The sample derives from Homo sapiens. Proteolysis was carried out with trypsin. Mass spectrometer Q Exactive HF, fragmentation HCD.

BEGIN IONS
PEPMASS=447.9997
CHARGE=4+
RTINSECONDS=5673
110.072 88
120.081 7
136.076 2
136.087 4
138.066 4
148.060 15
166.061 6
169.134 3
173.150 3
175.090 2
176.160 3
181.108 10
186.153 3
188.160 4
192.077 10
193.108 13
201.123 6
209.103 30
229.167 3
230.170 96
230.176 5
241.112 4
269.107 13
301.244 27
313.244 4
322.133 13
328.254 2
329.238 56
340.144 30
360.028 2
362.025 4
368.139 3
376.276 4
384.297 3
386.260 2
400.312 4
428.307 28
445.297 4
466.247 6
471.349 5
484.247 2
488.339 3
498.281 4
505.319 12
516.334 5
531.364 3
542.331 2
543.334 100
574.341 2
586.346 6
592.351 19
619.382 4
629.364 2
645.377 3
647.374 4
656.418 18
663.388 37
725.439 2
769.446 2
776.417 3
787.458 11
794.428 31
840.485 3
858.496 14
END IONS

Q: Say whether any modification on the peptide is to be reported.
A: Yes, record a TMT 6/10/11-plex tag on the N-terminus and a TMT 6/10/11-plex tag on K11.

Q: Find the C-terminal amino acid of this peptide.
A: Glutamate (E)

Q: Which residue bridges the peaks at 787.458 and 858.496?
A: The distance between the peaks is 71.038, which fits the residue mass of alanine (A), 71.037.

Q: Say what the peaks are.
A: y1 +E = 148.060, y2 +K[TMT6plex] = 505.319, y3 +S = 592.351, y4 +A = 663.388, y5 +M = 794.428, y6^2 +H = 466.247, b1 +[TMT6plex]-V = 329.238, b2 +V = 428.307, b3 +D = 543.334, b4 +L = 656.418, b5 +M = 787.458, b6 +A = 858.496, b7^2 +H = 498.281, y3-H2O = 574.341, y4-H2O = 645.377, y5-H2O = 776.417, b5-H2O = 769.446, b6-H2O = 840.485, a1 = 301.244, a2 = 400.312, internal-AH-CO = 181.108, internal-AH = 209.103, internal-HM-CO = 241.112, internal-HM = 269.107, internal-MAH = 340.144, internal-SK[TMT6plex] = 445.297, internal-ASK[TMT6plex] = 516.334, internal-MASK[TMT6plex] = 647.374, imm(H) = 110.072, cleaved tag = 230.170

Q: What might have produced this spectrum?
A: [TMT6plex]-VVDLMAHMASK[TMT6plex]E - 0.99

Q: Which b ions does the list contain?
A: b1, b2, b3, b4, b5, b6 and b7.

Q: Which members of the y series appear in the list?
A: y1, y2, y3, y4, y5 and y6.